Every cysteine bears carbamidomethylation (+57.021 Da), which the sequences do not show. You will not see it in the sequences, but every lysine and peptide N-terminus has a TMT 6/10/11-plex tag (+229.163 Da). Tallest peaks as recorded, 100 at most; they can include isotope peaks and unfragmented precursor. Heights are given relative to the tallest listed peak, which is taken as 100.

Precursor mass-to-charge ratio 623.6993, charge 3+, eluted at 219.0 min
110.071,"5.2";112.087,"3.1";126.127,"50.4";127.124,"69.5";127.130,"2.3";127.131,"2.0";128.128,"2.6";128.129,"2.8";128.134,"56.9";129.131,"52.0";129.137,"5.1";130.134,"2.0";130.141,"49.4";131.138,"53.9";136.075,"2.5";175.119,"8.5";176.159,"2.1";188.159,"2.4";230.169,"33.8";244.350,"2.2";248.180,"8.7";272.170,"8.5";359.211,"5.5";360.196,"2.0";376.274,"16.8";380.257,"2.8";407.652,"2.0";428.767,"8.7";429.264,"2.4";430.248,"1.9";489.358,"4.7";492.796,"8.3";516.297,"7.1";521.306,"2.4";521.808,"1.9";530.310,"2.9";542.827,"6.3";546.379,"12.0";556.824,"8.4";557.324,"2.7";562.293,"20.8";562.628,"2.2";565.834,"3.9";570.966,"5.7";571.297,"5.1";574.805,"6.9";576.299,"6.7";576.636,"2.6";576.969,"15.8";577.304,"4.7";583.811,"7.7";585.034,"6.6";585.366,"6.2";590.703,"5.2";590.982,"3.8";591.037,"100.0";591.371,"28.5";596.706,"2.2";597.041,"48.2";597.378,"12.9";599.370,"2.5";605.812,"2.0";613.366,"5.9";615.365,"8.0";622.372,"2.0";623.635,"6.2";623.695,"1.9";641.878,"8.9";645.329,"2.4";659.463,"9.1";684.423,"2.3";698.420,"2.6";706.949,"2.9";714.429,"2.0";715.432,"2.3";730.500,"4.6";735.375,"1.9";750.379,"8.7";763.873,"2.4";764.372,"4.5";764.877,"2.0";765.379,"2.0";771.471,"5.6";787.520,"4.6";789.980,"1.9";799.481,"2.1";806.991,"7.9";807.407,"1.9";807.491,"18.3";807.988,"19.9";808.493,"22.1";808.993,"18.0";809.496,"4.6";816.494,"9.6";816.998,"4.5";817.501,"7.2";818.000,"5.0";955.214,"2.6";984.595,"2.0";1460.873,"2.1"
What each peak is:
376.274: y1 +K
489.358: y2 +I
546.379: y3 +G
659.463: y4 +L
730.500: y5 +A
359.211: b1 +E
430.248: b2 +A
605.812: b7(2+)
706.949: y10-98(2+)
428.767: b4-98(2+)
492.796: b5-98(2+)
521.306: b6-98(2+)
556.824: b7-98(2+)
613.366: b8-98(2+)
641.878: b9-98(2+)
698.420: b10-98(2+)
591.037: precursor-98(3+)
623.695: precursor(3+)
230.169: whole tag
126.127: reporter
127.124: reporter
127.130: reporter
127.131: reporter
128.128: reporter
128.129: reporter
128.134: reporter
129.131: reporter
129.137: reporter
130.134: reporter
130.141: reporter
131.138: reporter
521.808: b6-98(2+)+i
557.324: b7-98(2+)+i
591.371: precursor-98(3+)+i
Best match: EAKS(+79.97)QGALGIK (0.99)
Chemical formula: C71[13C]12H145N17[15N]3O25P
Monoisotopic mass: 1868.0741 Da
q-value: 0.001
Source protein: Flagellar associated protein (CHLRE_03g199500v5, A0A2K3DZI2)
Protein positions: 452-462
Order not shown by the fragments: K3-G6

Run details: Taxonomy: Chlamydomonas reinhardtii. Recorded for this sample: method: TMT 6-plex, Q Exactive Plus. Cleavage enzyme: trypsin. The method of fragmentation was HCD.